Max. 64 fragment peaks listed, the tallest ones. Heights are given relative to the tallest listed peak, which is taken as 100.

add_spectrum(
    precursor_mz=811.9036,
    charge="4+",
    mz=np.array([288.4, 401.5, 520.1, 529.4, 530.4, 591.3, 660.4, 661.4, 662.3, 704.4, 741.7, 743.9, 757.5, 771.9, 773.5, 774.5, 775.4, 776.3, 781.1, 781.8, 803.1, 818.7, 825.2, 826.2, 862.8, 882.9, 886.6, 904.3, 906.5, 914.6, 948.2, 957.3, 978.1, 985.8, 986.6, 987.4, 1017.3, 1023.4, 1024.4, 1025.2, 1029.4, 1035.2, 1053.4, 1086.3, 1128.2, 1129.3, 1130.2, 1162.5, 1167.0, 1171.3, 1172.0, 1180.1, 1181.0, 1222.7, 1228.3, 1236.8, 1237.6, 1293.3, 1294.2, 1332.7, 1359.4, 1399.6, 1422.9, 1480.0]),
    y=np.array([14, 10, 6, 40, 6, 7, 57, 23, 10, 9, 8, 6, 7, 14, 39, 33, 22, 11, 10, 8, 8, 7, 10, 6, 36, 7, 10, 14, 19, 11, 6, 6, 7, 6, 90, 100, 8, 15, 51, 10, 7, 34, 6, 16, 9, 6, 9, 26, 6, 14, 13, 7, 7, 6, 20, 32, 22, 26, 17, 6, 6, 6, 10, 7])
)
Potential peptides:
  AAFDDAIAELDSLSEESYKDSTLIMQLLR, 99%
Chemical formula: C141H226N34O51S | Calculated mass: 3243.5857 Da
What each peak is: y2 288.4, y4 529.4, y4+i 530.4, b6 591.3, y5 660.4, y5+i 661.4, b7 704.4, b8-H2O 757.5, y6 773.5, y20³⁺ 781.1, b17²⁺ 882.9, y7 886.6, y16²⁺ 957.3, y27³⁺ 1035.2, b20²⁺ 1086.3, y20²⁺ or b22-H2O²⁺ 1171.3, b22²⁺ 1180.1, b23²⁺ 1236.8, b24²⁺ 1293.3, b13 1332.7, b26²⁺ 1422.9

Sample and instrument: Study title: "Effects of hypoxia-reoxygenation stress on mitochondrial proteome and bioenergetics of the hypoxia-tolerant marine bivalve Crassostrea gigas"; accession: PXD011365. The biological material was derived from Magallana gigas. Gill mitochondria isolated; total proteins separated by 1D PAGE and in-gel trypsin digested (LTQ Orbitrap Classic), or phosphoproteins enriched with Pro-Q Diamond, short 1D PAGE cleanup, in-gel digestion, StageTips; C18 nanoLC, data-dependent CID MS/MS on LTQ Orbitrap Velos. Conditions of this sample: material: gill mitochondria; extract: phosphoprotein-enriched mitochondrial proteins. Proteolytic enzyme: trypsin. Fragment masses are of low resolution, good to about 0.5 m/z.